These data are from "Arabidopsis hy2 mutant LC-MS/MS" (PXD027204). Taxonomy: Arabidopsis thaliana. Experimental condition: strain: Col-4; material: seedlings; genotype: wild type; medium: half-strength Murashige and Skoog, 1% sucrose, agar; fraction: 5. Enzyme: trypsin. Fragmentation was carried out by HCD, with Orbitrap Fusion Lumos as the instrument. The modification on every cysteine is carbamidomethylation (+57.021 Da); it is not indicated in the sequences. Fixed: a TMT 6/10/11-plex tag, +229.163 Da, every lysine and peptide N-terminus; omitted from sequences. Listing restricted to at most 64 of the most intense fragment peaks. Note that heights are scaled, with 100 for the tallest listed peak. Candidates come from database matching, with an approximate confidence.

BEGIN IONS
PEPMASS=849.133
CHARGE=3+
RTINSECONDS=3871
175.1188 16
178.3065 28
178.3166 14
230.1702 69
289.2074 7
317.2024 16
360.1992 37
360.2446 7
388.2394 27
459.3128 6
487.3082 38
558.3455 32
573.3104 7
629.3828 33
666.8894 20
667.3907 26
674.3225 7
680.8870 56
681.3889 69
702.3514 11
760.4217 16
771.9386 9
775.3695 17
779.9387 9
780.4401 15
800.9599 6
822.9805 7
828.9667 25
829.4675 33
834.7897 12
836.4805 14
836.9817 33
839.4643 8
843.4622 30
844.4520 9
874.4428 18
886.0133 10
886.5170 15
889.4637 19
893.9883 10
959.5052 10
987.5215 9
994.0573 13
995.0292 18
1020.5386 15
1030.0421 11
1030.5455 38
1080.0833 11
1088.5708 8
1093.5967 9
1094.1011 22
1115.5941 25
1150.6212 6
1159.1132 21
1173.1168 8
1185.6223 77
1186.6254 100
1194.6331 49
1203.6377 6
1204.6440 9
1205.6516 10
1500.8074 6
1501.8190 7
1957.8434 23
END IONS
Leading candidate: SAVAAMEGGKPTIVTNAEGQR (very strong)
Formula: C102[13C]8H187N29[15N]2O35S | Theoretical neutral mass: 2544.3736 Da | Explained intensity: 65% | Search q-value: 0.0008 | Order not shown by the fragments: N16-E18, G19-Q20
Peaks accounted for: [(175.12, "y1+"), (230.17, "tag ion"), (289.21, "a1+"), (317.20, "b1+"), (360.20, "y3+"), (360.24, "a2+"), (388.24, "b2+"), (459.31, "a3+"), (487.31, "b3+"), (558.35, "b4+"), (629.38, "b5+"), (674.32, "y6+"), (680.89, "b10++"), (681.39, "b10++ iso1"), (760.42, "b6+"), (771.94, "y12++"), (775.37, "y7+"), (779.94, "b12++"), (780.44, "b12++ iso1"), (828.97, "y14++"), (829.47, "y14++ iso1"), (836.48, "b13++"), (843.46, "parent-NH3+++"), (874.44, "y8+"), (886.01, "b14++"), (886.52, "b14++ iso1"), (889.46, "b7+"), (987.52, "y9+"), (1030.04, "y18++"), (1088.57, "y10+"), (1093.60, "b18++"), (1094.10, "b18++ iso1"), (1185.62, "y11+"), (1186.63, "y11+ iso1")]